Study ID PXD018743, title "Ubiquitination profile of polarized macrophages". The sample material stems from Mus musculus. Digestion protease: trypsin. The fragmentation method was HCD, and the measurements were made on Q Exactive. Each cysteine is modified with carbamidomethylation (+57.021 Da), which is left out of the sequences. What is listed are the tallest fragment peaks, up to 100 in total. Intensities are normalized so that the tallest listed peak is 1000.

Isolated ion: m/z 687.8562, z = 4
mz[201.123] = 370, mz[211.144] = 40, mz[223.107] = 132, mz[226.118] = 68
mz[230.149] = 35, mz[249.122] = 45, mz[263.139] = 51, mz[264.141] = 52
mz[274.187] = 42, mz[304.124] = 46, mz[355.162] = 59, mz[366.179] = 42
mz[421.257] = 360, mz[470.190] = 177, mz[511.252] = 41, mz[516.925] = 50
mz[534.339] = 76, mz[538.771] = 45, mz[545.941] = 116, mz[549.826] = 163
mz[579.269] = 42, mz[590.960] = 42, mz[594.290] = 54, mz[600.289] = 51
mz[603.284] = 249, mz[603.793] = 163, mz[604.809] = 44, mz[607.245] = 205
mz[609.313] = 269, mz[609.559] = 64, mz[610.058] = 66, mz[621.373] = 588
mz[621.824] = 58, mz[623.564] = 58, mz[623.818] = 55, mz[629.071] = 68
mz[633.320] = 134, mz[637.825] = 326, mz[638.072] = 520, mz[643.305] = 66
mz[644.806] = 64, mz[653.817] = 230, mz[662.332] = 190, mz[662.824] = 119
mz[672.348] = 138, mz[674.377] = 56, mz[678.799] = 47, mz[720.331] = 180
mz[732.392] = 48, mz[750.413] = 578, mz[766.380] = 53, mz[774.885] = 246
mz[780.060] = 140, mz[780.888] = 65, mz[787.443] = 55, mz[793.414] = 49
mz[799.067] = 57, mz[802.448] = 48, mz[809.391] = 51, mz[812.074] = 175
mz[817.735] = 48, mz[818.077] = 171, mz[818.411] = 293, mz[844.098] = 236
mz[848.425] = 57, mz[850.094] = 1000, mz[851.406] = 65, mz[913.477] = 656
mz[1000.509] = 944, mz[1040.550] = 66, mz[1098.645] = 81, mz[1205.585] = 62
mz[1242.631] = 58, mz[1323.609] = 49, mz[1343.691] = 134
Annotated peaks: 274.187: y2 +VR; 421.257: y3 +F; 534.339: y4 +L; 621.373: y5 +S; 750.413: y6 +E; 913.477: y7 +Y; 1000.509: y8 +S; 621.824: y9++ +K(+114.04); 1343.691: y10 +T; 672.348: y10++; 793.414: y12++ +LE; 817.735: y20+++; 850.094: y21+++ +P; 637.825: y21++++; 201.123: b2 +SL; 211.144: int. LP; 226.118: int. PGA; 355.162: int. PGAE; 366.179: int. DHI; 470.190: int. PGAED; 594.290: int. TK(+114.04)SY; 607.245: int. PGAEDH; 638.072: y21++++ 13C
Possible sequences: {"SLPGAEDHIKDLETK(+114.04)SYESLFVR": "90%"}
Mods: a diglycine remnant of ubiquitin on K15 | Molecular formula: C121H190N32O41 | Calculated mass: 2747.3766 Da | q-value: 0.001 | Protein: Cartilage-associated protein (Crtap, Q9CYD3) | Location: 189-211 | Organism: Mus musculus